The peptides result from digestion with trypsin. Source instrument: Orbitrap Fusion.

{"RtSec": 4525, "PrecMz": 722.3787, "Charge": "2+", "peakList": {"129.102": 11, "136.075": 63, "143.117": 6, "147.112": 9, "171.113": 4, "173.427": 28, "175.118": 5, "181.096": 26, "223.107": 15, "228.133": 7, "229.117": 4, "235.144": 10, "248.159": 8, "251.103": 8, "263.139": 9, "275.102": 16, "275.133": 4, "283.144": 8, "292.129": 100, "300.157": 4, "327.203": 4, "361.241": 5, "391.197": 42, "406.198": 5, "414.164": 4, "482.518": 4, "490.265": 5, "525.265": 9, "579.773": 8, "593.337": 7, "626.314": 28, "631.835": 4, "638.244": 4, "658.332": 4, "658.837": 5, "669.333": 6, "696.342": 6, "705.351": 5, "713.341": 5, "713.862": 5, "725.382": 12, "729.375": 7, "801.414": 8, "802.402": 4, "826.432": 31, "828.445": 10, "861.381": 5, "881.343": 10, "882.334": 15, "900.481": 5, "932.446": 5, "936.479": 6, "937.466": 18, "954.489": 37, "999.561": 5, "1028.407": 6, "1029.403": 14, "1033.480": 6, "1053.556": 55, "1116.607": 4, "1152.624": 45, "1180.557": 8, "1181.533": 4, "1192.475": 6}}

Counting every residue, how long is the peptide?
The peptide has 13 residues.

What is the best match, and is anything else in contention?
YQVVQTVTGGYTK
Reliability: 99%

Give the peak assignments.
129.102 = y(1)-H2O; 136.075 = imm Y; 147.112 = y(1); 228.133 = int(QV); 248.159 = y(2); 275.102 = b(2)-NH3; 292.129 = b(2); 327.203 = int(QVV); 391.197 = b(3); 490.265 = b(4); 525.265 = y(5); 626.314 = y(6); 631.835 = y(12)-H2O^2; 713.862 = precursor-NH3^2; 725.382 = y(7); 801.414 = b(7)-NH3; 826.432 = y(8); 936.479 = y(9)-H2O; 937.466 = y(9)-NH3; 954.489 = y(9); 1053.556 = y(10); 1152.624 = y(11)

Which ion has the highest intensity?
For m/z 292.129, the assignment is b(2): the first 2 residues (YQ), charge 1+.

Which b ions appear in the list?
b2, b3 and b4.

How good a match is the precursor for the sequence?
The mass error is +1.6 ppm, as the calculated m/z is 722.3775.